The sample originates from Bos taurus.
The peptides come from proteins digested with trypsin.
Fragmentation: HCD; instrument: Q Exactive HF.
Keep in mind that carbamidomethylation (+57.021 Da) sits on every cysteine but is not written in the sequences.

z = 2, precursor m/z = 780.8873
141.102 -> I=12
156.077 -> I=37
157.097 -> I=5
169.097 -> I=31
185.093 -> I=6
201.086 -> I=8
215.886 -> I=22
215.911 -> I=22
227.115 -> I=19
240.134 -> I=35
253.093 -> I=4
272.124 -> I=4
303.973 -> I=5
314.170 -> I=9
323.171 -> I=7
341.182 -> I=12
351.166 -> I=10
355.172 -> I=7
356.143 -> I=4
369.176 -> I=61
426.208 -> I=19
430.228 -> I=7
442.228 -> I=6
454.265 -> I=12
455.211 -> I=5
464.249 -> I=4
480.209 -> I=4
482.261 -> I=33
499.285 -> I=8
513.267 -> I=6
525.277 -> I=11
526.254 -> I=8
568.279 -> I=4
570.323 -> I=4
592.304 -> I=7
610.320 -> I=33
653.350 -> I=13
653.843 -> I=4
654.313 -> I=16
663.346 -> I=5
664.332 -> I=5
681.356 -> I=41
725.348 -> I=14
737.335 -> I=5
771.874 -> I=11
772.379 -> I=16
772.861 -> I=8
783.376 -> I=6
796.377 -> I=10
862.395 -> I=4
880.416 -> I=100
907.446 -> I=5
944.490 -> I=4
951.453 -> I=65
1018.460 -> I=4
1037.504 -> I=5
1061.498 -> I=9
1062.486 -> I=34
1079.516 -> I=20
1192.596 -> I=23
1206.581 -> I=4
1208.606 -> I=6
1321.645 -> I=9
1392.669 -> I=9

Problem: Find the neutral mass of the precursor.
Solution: 1559.760 Da, which is the difference m/z − 1.00728 multiplied by 2.

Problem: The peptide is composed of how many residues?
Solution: Residue count: 15.

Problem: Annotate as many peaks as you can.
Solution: 880.416 y8; 951.453 y9; 369.176 b4; 681.356 b7; 156.077 y1; 240.134 b3; 1062.486 y10-NH3; 482.261 b5; 610.320 b6; 169.097 b2; 1192.596 y11; 1079.516 y10; 227.115 y2; 426.208 y4; 654.313 y6; 772.379 precursor-NH3^2; 454.265 a5; 341.182 a4; 141.102 a2; 771.874 precursor-H2O^2; 525.277 y5; 351.166 b4-H2O; 1321.645 y12; 314.170 internal AEL; 1392.669 y13; 1061.498 y10-H2O; 201.086 internal AE; 526.254 internal PEEVA; 355.172 y3; 592.304 b6-H2O; 442.228 internal AELQ; 664.332 b7-NH3; 907.446 b9; 455.211 internal PEEV; 663.346 b7-H2O; 272.124 internal AAE; 464.249 b5-H2O; 356.143 internal PEE

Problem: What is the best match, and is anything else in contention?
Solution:
  PAAELQAPEEVAQAH 0.99

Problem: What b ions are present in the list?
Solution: b2, b3, b4, b5, b6, b7 and b9.

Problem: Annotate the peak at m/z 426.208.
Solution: Peak m/z 426.208 -> y4: the last 4 residues (AQAH), charge 1+.

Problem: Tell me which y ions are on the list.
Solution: y1, y2, y3, y4, y5, y6, y8, y9, y10, y11, y12 and y13.